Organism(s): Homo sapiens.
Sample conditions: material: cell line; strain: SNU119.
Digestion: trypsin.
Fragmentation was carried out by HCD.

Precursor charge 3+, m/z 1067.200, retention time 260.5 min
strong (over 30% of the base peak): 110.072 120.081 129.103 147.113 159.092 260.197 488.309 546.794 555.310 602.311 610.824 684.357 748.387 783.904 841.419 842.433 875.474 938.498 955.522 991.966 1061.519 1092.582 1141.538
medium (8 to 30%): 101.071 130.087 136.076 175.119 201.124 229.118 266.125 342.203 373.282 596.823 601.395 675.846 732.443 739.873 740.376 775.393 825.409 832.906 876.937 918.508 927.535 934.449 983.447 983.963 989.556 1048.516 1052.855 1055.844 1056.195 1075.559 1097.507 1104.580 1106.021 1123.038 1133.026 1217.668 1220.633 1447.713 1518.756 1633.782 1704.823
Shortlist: {"(carb)-RLEEASLLHQFQADADDIDAWMLDILK": "confident, 99%"}
Modifications: carbamylation on the N-terminus
Formula: C141H219N37O46S
Calculated monoisotopic mass: 3198.5656 Da
Share of listed intensity explained: 88%
Stretches of unproven order: R1-L7, W21-M22
Fragment annotation: 101.071 -> imm(Q), 110.072 -> imm(H), 120.081 -> imm(F), 129.103 -> y1-H2O, 130.087 -> y1-NH3, 147.113 -> y1, 159.092 -> imm(W), 201.124 -> int. SL, 229.118 -> int. DI, 260.197 -> y2, 266.125 -> int. HQ, 342.203 -> int. LDI, 373.282 -> y3, 488.309 -> y4, 546.794 -> b9^2, 601.395 -> y5, 602.311 -> b10-NH3^2, 610.824 -> b10^2, 675.846 -> b11-NH3^2, 684.357 -> b11^2, 739.873 -> b12-NH3^2, 740.376 -> b12-NH3^2 13C, 748.387 -> b12^2, 775.393 -> b13-NH3^2, 783.904 -> b13^2, 825.409 -> b7-NH3, 832.906 -> b14-NH3^2, 841.419 -> b14^2, 842.433 -> b7, 876.937 -> b15^2, 918.508 -> y7, 934.449 -> b16^2, 938.498 -> b8-NH3, 955.522 -> b8, 983.447 -> b17-NH3^2, 989.556 -> y8, 991.966 -> b17^2, 1048.516 -> b18^2, 1061.519 -> precursor-NH3^3, 1075.559 -> b9-NH3, 1092.582 -> b9, 1097.507 -> b19-NH3^2, 1104.580 -> y9, 1106.021 -> b19^2, 1123.038 -> y19^2, 1133.026 -> b20-NH3^2, 1141.538 -> b20^2, 1217.668 -> y10, 1220.633 -> b10, 1447.713 -> y12, 1518.756 -> y13, 1633.782 -> y14, 1704.823 -> y15